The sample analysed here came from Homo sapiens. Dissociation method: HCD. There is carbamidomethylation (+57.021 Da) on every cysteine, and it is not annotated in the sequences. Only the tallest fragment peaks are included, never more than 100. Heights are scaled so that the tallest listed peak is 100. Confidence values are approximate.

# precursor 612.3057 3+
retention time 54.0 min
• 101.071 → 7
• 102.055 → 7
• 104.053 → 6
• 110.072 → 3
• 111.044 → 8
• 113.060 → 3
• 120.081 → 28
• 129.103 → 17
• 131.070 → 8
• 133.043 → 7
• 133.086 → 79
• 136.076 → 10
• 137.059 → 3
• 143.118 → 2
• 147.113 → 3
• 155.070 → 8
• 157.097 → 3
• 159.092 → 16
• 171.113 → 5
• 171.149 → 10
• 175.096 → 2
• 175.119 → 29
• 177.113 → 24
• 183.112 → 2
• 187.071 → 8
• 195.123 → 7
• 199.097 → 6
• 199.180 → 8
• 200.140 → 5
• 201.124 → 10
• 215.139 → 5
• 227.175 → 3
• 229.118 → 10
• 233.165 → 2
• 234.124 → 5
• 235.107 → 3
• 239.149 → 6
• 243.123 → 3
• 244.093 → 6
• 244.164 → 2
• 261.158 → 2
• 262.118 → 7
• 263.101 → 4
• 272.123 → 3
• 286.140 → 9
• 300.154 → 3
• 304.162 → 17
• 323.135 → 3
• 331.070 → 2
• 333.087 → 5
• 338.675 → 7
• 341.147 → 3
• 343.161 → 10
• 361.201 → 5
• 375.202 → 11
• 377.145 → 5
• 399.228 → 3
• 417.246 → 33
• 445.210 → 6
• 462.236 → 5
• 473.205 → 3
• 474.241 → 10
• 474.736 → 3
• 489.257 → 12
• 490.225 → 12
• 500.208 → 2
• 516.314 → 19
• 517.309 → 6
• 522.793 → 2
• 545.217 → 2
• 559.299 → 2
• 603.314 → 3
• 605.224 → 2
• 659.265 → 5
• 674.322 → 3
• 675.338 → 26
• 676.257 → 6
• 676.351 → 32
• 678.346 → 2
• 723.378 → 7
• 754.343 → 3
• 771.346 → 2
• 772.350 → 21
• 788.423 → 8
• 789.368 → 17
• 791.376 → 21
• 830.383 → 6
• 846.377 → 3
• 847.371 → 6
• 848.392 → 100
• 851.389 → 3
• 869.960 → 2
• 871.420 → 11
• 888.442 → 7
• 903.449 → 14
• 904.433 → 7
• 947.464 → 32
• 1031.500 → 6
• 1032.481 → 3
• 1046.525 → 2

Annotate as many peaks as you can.
y1 +R 175.119; y2 +E 304.162; y3 +L 417.246; y4 +V 516.314; y5 +C 676.351; y5^2+ 338.675; y6 +D 791.376; y7 +G 848.392; y8 +V 947.464; y8^2+ 474.241; y9 +V 1046.525; b2 +LD 229.118; b3 +N 343.161; b4 +F 490.225; b5 +L 603.314; b7 +GE 789.368; b8 +V 888.442; y3-18 399.228; y7-18 830.383; b4-17 473.205; b7-17 772.350; b8-17 871.420; a2 201.124; a4 462.236; int. VG-28 129.103; int. LG-28 143.118; int. VG 157.097; int. LG 171.113; int. GE 187.071; int. FL-28 233.165; int. NF-28 234.124; int. FL 261.158; int. NF 262.118; int. VGD 272.123; int. GEV 286.140; int. LGE 300.154; int. GDC 333.087; int. NFL 375.202; int. DNF 377.145; Imm-E 102.055; Imm-F 120.081; Imm-C(cam) 133.043

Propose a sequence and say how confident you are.
LDNFLGEVVGDCVLER (confidence 0.99)

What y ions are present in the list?
y1, y2, y3, y4, y5, y6, y7, y8 and y9.

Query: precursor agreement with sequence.
Since the calculated m/z is 612.3050, the error works out to +1.2 ppm.

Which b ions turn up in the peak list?
b2, b3, b4, b5, b7 and b8.